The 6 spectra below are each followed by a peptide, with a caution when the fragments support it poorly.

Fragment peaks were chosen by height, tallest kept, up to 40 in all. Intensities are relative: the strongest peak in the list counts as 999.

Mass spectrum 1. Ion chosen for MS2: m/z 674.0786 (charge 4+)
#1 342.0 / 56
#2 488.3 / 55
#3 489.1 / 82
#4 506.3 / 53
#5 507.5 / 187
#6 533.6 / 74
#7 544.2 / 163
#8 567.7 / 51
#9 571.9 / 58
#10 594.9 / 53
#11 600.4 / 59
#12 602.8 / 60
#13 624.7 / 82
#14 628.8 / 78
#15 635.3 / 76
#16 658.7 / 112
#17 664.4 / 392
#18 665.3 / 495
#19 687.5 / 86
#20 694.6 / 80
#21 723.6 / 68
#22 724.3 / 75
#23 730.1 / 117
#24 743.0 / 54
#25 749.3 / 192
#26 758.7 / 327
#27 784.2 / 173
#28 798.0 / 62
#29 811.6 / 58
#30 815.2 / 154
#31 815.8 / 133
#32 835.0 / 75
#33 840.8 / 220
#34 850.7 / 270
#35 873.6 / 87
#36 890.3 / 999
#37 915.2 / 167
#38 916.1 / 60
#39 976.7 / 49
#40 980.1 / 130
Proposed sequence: RLQE(+14.02)DKEQM(+15.99)AQQLAEETQGFQR (outside chance, 35%); alternatively RLQEDKE(+14.02)QM(+15.99)AQQLAEETQGFQR (outside chance, 20%); alternatively R(+14.02)LQEDKEQM(+15.99)AQQLAEETQGFQR (outside chance, 10%); alternatively RLQED(+14.02)KEQM(+15.99)AQQLAEETQGFQR (outside chance, 10%)
Peaks accounted for under the best match: y4 (507.5); y5 (635.3); b6 (784.2); b9++ (594.9); b11++ (694.6); b12++ (758.7); b13++ (815.2); b14++ (850.7); b15++ (915.2); y4-H2O (489.1); b12-H2O++ (749.3)

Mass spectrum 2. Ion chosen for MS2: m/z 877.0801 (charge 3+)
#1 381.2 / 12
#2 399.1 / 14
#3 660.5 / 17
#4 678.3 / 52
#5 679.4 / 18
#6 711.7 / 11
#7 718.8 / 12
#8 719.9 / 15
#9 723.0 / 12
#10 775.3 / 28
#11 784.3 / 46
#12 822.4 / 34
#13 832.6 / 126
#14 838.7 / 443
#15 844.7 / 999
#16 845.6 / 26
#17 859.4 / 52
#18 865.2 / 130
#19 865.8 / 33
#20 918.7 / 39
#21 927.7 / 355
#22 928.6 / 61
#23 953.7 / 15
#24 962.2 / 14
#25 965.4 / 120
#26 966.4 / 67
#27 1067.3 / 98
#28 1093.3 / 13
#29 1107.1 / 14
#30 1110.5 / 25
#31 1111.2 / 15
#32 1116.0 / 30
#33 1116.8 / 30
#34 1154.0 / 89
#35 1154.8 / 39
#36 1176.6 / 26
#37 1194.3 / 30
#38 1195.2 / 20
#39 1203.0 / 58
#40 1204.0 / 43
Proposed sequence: HSSSPLS(+79.97)PGGPTHLTKPTTTSSSER (probable, 90%)
Protein: Nuclear receptor corepressor 2 (NCOR2, Q9Y618)
Peaks accounted for: y9 (965.4); y15++ (822.4); y18++ (927.7); y21++ (1116.0); y23++ (1203.0); y11-H2O (1176.6); y18-H2O++ (918.7); y22-H3PO4++ (1110.5); y23-H3PO4++ (1154.0); b7-H3PO4 (678.3); b8-H3PO4 (775.3); b16-H3PO4++ (784.3); b17-H3PO4++ (832.6); y21-H3PO4++ or y20++ (1067.3); parent-H3PO4+++ (844.7); b7-H3PO4 iso1 (679.4); y9 iso1 (966.4)

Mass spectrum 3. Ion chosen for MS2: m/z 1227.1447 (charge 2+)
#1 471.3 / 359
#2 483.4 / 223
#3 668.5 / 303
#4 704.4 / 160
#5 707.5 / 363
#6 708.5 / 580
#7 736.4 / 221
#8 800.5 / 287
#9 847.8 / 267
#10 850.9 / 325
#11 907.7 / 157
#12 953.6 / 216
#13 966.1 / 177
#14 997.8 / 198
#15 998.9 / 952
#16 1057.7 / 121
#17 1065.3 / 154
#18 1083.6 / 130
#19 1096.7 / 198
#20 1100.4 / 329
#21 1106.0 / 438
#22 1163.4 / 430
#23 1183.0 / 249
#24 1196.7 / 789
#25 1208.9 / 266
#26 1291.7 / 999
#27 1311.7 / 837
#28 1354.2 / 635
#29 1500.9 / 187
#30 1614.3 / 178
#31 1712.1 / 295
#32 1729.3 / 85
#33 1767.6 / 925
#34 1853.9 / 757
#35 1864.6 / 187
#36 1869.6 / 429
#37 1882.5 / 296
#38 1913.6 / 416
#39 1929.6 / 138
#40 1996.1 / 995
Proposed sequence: no reliable match

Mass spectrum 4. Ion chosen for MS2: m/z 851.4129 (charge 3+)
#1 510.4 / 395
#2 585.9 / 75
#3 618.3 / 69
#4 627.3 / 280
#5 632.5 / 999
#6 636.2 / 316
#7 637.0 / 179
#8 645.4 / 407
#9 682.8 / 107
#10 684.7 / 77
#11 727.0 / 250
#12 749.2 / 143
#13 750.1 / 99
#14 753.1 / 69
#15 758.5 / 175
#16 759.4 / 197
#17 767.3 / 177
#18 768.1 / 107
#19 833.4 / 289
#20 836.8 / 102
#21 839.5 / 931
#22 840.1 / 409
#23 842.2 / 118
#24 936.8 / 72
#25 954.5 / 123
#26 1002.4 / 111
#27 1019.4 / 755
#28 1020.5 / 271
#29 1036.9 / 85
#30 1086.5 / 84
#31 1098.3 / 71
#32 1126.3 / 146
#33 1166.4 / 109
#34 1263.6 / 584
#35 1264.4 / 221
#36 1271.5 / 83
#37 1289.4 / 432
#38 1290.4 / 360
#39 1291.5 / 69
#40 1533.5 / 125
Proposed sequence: VW(+15.99)EDRPSSAGSTPFPYNPLIM(+15.99)R (outside chance, 30%)
Peaks accounted for: y6 (759.4); y8 (1019.4); y8++ (510.4); y9 (1166.4); y10 (1263.6); y10++ (632.5); y11++ (682.8); y20++ (1126.3); b12 (1289.4); b14 (1533.5); b14++ (767.3); b17++ (954.5); y5-H2O (627.3); y8-NH3 (1002.4); b11-H2O++ (585.9); b12-H2O (1271.5); b12-H2O++ (636.2); b13-H2O++ (684.7); b14-H2O++ (758.5); y5 or b12++ (645.4); y8 iso1 (1020.5); y10 iso1 (1264.4); b12 iso1 (1290.4)

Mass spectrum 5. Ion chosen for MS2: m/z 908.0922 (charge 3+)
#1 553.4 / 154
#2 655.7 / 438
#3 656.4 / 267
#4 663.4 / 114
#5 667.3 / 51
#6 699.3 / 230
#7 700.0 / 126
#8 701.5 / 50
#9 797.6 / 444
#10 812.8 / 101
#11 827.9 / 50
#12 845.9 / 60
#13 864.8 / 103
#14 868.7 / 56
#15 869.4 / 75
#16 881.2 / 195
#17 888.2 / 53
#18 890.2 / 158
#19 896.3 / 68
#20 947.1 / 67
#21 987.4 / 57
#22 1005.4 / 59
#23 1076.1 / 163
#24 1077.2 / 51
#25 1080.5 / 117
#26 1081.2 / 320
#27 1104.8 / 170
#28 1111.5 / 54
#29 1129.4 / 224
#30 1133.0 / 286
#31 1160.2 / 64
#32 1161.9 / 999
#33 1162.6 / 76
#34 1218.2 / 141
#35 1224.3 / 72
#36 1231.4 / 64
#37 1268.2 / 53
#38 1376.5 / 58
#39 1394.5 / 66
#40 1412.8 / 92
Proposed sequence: not identified

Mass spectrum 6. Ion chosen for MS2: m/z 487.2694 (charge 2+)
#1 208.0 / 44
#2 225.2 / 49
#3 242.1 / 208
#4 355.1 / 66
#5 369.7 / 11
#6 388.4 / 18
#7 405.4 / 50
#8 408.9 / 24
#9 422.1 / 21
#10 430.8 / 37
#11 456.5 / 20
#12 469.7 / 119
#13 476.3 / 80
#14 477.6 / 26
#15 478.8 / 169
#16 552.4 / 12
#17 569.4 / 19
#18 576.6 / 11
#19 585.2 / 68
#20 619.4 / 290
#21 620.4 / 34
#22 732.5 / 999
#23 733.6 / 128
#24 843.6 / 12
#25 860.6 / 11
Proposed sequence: LQLE(+14.02)ATER (probable, 90%)
Protein: Plectin (PLEC, Q15149)
Peaks accounted for: y3 (405.4); y4 (476.3); y5 (619.4); y6 (732.5); y7++ (430.8); b2 (242.1); b3 (355.1); b5 (569.4); b2-NH3 (225.2); y5 iso1 (620.4); y6 iso1 (733.6)

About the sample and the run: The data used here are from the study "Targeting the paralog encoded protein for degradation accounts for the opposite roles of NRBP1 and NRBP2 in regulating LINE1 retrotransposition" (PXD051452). Sample species: Homo sapiens. The study asks how the paralogous pseudokinases NRBP1 and NRBP2 regulate LINE1 retrotransposition. Endogenous NRBP1/2 was immunoprecipitated from MCF-7 cells with an antibody recognising both proteins and compared with a normal rabbit IgG control, in three replicates, to define the interactome. Peptides were produced with trypsin as the protease. Fragments were measured at unit resolution, so match them within 0.5 m/z.